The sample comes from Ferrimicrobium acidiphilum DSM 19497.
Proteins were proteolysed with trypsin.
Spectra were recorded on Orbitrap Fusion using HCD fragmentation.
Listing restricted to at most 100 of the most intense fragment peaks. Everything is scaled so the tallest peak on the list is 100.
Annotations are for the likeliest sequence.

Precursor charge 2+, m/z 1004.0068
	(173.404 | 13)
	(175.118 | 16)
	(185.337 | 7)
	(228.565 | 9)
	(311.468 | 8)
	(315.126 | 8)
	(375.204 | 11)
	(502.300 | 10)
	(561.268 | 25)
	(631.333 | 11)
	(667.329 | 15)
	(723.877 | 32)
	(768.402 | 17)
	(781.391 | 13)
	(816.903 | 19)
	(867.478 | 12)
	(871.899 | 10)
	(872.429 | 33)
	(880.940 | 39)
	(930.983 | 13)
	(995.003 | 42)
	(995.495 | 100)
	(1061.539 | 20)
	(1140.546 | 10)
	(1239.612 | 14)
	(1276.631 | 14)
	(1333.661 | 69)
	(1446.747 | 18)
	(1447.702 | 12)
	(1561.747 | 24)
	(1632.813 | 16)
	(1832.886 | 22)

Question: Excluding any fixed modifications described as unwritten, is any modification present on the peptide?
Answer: No, there is none to report.

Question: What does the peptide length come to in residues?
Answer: Residues: 18.

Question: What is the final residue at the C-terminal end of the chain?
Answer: Arginine [R].

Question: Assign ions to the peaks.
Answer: 175.12: y1+, 375.20: b3+, 502.30: y4+, 561.27: b5+, 631.33: y5+, 667.33: y12++, 723.88: y13++, 768.40: y6+, 781.39: y14++, 816.90: y15++, 867.48: y7+, 872.43: y16-NH3++, 880.94: y16++, 995.00: prec-H2O++, 995.50: prec-NH3++, 1061.54: y9+, 1140.55: b11+, 1239.61: b12+, 1276.63: y11+, 1333.66: y12+, 1446.75: y13+, 1632.81: y15+, 1832.89: b17+

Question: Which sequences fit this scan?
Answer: FVQADIGNTGHVHEVLDR (prob. 99%)